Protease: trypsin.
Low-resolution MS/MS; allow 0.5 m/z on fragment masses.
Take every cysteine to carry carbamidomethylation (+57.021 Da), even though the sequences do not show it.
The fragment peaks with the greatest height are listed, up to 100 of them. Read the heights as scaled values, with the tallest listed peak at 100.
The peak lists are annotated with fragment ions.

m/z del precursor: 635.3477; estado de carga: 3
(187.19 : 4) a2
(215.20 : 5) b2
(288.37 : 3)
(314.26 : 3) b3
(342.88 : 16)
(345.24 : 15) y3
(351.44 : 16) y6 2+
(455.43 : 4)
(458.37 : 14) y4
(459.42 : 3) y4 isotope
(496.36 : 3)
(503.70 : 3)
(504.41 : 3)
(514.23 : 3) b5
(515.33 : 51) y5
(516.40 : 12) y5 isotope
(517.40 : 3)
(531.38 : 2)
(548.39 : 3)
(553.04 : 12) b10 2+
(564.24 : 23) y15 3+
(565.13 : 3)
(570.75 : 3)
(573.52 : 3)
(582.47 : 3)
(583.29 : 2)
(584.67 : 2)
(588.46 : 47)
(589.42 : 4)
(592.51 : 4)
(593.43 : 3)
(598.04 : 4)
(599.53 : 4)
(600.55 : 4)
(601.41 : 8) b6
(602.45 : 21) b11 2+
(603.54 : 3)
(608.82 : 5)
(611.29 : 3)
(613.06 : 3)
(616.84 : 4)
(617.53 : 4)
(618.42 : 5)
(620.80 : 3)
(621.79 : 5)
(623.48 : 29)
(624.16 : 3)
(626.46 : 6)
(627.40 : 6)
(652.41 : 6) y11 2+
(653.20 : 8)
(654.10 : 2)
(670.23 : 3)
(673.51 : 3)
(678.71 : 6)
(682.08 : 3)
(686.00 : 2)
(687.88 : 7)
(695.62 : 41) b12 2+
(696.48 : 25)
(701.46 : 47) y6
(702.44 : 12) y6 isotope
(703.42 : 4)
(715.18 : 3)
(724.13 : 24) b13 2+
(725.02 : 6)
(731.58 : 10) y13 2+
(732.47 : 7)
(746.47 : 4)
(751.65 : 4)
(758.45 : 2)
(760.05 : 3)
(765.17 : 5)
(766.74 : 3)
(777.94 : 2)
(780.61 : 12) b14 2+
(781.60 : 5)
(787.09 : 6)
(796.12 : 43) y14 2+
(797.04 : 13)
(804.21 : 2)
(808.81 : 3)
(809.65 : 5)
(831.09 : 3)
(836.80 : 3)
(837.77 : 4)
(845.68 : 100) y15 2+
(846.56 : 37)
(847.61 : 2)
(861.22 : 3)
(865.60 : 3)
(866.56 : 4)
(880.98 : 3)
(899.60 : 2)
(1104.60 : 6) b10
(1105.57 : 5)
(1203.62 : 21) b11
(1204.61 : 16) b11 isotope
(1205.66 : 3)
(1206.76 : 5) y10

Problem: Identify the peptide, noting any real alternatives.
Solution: TLVEASPYDKVWGIGLR, 99%